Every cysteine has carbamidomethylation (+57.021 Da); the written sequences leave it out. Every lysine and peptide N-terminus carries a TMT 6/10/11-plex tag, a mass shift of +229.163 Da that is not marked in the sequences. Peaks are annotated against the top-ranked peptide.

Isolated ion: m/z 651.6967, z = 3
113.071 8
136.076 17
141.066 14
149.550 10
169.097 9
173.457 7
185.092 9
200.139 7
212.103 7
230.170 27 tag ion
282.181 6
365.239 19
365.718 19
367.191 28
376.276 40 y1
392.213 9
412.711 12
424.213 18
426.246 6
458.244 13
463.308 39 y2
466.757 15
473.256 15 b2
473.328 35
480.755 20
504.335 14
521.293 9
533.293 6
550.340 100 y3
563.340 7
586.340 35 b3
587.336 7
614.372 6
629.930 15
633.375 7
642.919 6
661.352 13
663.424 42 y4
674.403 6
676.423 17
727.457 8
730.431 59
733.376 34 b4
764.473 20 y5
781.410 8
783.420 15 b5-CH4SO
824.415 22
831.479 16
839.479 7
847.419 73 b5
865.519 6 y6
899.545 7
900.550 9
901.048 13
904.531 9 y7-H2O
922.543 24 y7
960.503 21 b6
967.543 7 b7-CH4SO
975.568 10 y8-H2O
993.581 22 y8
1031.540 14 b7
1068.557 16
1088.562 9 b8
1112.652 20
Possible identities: {"QDLM[Oxidation]NIAGTTLSSK": 0.99}
Monoisotopic mass: 1952.0654 Da
Explained intensity: 49%
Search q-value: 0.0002
Species: Homo sapiens

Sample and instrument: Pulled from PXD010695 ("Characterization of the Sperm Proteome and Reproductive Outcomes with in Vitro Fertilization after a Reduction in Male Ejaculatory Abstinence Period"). Species sampled: Homo sapiens. Sample conditions: material: sperm from semen; clinical group: normal. Proteins were proteolysed with trypsin. Measured on Orbitrap Fusion (HCD).